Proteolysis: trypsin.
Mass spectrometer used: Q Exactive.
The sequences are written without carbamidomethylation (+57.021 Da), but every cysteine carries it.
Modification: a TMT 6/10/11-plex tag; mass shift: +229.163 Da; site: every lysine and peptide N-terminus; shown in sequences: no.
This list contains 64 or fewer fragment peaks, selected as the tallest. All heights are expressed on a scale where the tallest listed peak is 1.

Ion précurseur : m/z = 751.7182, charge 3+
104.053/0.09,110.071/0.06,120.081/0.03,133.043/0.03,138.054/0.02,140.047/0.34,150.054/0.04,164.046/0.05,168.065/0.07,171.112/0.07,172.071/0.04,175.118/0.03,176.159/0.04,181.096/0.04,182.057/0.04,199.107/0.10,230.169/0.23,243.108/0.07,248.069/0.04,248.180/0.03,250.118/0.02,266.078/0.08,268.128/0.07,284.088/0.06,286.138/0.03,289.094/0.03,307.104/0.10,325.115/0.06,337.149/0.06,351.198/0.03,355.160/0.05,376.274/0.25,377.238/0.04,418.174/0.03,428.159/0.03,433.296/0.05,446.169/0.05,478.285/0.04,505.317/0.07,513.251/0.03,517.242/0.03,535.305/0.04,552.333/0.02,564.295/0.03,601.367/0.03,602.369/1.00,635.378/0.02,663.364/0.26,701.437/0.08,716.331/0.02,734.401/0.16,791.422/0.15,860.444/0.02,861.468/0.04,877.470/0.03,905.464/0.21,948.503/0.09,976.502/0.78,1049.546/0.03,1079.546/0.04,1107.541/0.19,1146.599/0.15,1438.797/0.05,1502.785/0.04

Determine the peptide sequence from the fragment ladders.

Converting the precursor at m/z 751.7182 (3+) to neutral mass gives 2252.133 Da.

y series, C-terminal residue first, counted from water plus a proton (19.018):
y1 376.274: +357.256 = K(+229.16)
y2 505.317: +129.043 = E
y3 602.369: +97.052 = P
y4 701.437: +99.068 = V
y5 861.468: +160.031 = C(+57.02)
y6 948.503: +87.035 = S
y7 1049.546: +101.043 = T
y8 1146.599: +97.053 = P
MH+ exceeds the last y ion by 1106.54, corresponding to an unread stretch

Series: b; read from: N-terminus; start: a proton (1.007):
b1 377.238: +376.231 = F with the terminal +229.16
b2 478.285: +101.047 = T
b3 535.305: +57.020 = G
b4 663.364: +128.059 = Q
b5 734.401: +71.037 = A
b6 791.422: +57.021 = G
b7 905.464: +114.042 = N
b8 976.502: +71.038 = A
b9 1107.541: +131.039 = M

Spectrum assigned to FTGQAGNAMPTSCVPEK (calc. 2252.134 Da).

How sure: near certain
Explained peaks:
mz,ion
376.274,y1 +K
505.317,y2 +E
602.369,y3 +P
701.437,y4 +V
861.468,y5 +C
948.503,y6 +S
1049.546,y7 +T
1146.599,y8 +P
377.238,b1 +F
478.285,b2 +T
535.305,b3 +G
663.364,b4 +Q
734.401,b5 +A
791.422,b6 +G
905.464,b7 +N
976.502,b8 +A
1107.541,b9 +M
877.470,a7
1079.546,a9
171.112,int PT-CO
172.071,int GN
181.096,int PT-H2O
199.107,int PT
243.108,int AGN
248.069,int SC
268.128,int PTS-H2O
286.138,int PTS
446.169,int PTSC
104.053,imm M
120.081,imm F
133.043,imm C(cam)
230.169,tag ion